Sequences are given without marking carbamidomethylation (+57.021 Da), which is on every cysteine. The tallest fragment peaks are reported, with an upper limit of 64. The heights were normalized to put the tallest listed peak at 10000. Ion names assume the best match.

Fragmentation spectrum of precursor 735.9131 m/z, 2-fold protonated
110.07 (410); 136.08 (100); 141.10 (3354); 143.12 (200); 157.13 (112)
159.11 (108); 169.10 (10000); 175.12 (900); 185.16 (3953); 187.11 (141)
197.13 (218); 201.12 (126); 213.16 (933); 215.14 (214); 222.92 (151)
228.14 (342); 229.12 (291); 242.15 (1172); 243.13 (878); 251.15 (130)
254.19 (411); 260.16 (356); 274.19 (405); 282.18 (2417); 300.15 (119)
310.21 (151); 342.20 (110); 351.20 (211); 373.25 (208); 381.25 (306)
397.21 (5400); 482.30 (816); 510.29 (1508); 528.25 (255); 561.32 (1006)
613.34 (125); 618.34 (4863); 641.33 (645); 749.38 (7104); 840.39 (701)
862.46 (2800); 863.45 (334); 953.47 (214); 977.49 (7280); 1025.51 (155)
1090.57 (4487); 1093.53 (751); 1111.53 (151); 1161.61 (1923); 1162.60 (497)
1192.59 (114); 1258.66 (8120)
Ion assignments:
175.12	y1+ +R
274.19	y2+ +V
373.25	y3+ +V
561.32	y5+ +GM
618.34	y6+ +G
749.38	y7+ +M
862.46	y8+ +I
977.49	y9+ +D
1090.57	y10+ +I
1161.61	y11+ +A
1258.66	y12+ +P
213.16	b2+ +VI
310.21	b3+ +P
381.25	b4+ +A
185.16	a2+
141.10	int(PA-CO)
169.10	int(PA)
201.12	int(ID-CO)
229.12	int(ID)
282.18	int(IPA)
300.15	int(AID)
342.20	int(IDI)
397.21	int(PAID)
510.29	int(PAIDI)
641.33	int(PAIDIM)
Rank 1: VIPAIDIMGGMVVR
Assignment confidence: confident
Close rivals: nothing close
PTMs: none
Calculated monoisotopic mass: 1469.8098 Da
Cleavages seen: 11 of 13
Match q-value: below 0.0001
Protein match: 1-(5-phosphoribosyl)-5-[(5-phosphoribosylamino)methylideneamino] imidazole-4-carboxamide isomerase (hisA, A0A060HU26)
Protein's organism: Nitrososphaera viennensis
Observed mass: 1469.812 Da
Order taken from the database: V1-I2, G10-M11

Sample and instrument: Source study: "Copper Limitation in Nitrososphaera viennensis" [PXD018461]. Sample source (organism): Nitrososphaera viennensis EN76. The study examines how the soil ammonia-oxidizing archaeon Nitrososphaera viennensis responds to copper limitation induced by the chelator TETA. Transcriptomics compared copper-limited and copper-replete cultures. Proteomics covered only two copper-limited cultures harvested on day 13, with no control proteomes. Recorded for this sample: strain: EN76; material: cells; treatment: copper limitation (TETA chelator); time: 13 days; extract: TRIzol protein extract. Digestion protease: trypsin. Measurements were performed with Q Exactive Plus as the instrument. Fragment peaks have been charge-reduced to 1+ wherever their charge could be determined.